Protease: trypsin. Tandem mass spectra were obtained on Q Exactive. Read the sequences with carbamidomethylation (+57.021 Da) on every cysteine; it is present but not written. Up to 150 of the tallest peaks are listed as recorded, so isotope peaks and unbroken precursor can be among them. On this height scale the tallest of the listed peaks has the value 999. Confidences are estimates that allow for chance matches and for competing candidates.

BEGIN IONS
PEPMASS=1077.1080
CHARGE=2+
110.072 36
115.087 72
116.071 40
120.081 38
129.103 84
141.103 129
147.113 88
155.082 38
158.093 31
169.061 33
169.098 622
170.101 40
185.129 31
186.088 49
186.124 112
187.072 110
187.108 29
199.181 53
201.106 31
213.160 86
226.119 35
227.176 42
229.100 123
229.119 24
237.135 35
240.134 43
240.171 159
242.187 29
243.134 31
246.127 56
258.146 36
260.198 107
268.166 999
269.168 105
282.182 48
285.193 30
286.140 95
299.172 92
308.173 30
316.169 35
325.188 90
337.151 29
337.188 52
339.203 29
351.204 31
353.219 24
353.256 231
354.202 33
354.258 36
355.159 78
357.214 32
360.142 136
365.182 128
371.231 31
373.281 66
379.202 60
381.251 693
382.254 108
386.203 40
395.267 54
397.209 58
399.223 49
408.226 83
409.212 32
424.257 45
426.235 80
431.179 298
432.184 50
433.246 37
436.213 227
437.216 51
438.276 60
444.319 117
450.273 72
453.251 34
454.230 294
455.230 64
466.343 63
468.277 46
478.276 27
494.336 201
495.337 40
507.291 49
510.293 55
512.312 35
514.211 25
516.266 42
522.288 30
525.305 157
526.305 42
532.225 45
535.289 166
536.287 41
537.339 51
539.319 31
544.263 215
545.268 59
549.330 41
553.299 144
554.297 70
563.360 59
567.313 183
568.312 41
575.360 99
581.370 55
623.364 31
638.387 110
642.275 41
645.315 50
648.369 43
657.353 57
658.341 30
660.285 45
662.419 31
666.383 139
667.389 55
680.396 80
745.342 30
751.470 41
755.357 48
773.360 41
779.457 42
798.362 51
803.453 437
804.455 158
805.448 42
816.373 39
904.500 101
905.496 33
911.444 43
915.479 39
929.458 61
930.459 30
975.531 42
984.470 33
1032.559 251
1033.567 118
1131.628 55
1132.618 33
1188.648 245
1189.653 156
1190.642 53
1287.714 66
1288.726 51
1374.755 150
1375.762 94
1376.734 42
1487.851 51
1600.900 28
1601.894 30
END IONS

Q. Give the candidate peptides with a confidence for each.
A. EGVPAVLISVGVGATPMMAILK
Conf.: 0.99

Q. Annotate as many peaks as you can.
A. internal VPA 268.166 | internal PAVL 381.251 | y7 803.453 | internal PMMA 431.179 | b5 454.230 | y10 1032.559 | y12 1188.648 | internal PMMAI 544.263 | internal PAVLI 494.336 | b6-H2O 535.289 | y7 iso1 804.455 | a6 525.305 | y12 iso1 1189.653 | y14 1374.755 | b6 553.299 | b7 666.383 | internal PMM 360.142 | b4-H2O 365.182 | y10 iso1 1033.567 | y4 444.319 | a7 638.387 | b2 187.072 | internal PAVL iso1 382.254 | y2 260.198 | internal VPA iso1 269.168 | y8 904.500 | y5 575.360 | b3 286.140 | y14 iso1 1375.762 | internal GVPA 325.188 | y1 147.113 | y1-H2O 129.103 | a5 426.235 | b6 iso1 554.297 | y3 373.281 | y13 1287.714 | b5 iso1 455.230 | internal PMMAI iso1 545.268 | internal PAVLIS 581.370 | y11 1131.628 | b7 iso1 667.389 | y13 iso1 1288.726 | internal PMMA iso1 432.184 | b7-H2O 648.369 | a6 iso1 526.305 | y9 975.531 | internal PAVLI iso1 495.337 | a3 258.146 | internal MAI 316.169 | y8 iso1 905.496 | b2-H2O 169.061 | internal ISVG 357.214 | y2-H2O 242.187

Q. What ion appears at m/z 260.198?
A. The ion observed at m/z 260.198 is y2. It represents the last 2 residues (LK), charge 1+.

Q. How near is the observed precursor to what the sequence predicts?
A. Theory gives m/z 1077.1073; the error is then +0.7 ppm.

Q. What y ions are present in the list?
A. y1, y2, y3, y4, y5, y7, y8, y9, y10, y11, y12, y13 and y14.